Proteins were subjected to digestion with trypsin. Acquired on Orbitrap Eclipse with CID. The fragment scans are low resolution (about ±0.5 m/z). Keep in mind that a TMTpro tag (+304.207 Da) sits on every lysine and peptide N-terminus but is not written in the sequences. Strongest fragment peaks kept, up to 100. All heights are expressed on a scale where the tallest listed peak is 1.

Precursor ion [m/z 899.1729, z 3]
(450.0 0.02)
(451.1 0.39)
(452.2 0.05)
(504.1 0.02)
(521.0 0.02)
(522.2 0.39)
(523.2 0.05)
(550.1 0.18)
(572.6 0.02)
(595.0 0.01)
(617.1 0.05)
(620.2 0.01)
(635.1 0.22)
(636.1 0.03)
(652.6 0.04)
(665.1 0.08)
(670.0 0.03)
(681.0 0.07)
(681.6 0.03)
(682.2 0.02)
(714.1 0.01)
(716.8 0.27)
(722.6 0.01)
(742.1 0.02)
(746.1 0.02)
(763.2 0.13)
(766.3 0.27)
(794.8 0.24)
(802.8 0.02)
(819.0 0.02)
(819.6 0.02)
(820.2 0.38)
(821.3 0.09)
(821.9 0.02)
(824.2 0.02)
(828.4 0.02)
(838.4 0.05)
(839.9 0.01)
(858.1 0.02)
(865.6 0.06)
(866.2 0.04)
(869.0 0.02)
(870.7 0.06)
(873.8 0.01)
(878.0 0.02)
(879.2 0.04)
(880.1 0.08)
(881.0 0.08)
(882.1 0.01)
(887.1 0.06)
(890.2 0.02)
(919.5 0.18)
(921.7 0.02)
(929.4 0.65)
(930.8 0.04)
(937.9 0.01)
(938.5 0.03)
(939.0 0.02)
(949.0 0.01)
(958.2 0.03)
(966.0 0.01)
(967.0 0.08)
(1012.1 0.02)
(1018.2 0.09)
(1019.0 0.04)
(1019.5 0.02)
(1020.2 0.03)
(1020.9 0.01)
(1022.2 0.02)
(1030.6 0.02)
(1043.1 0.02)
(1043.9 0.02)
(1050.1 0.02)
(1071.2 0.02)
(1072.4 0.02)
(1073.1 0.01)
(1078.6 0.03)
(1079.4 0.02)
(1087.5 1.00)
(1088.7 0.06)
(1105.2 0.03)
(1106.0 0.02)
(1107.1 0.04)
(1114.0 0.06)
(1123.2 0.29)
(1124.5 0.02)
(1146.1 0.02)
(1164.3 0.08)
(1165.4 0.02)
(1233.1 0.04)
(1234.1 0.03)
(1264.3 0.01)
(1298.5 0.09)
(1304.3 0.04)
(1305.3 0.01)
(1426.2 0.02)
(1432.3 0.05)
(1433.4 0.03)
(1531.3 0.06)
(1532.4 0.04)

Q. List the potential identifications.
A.
1) EGETVVVSGAAGAVGSTVGQIAK - very strong

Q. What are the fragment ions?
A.
451.1,y1
522.2,y2
635.1,y3
763.2,y4
1164.3,y9
1018.2,b7
1304.3,b11
652.6,b11(2+)
716.8,b13(2+)
766.3,b14(2+)
794.8,b15(2+)
838.4,b16(2+)
967.0,b19(2+)
1087.5,b21(2+)
820.2,y5 or b5
919.5,y6 or b6
929.4,b18-H2O(2+) or y18-H2O(2+)
1123.2,b22(2+) or y22-NH3(2+)
452.2,y1 isotope
523.2,y2 isotope
636.1,y3 isotope
1165.4,y9 isotope
1305.3,b11 isotope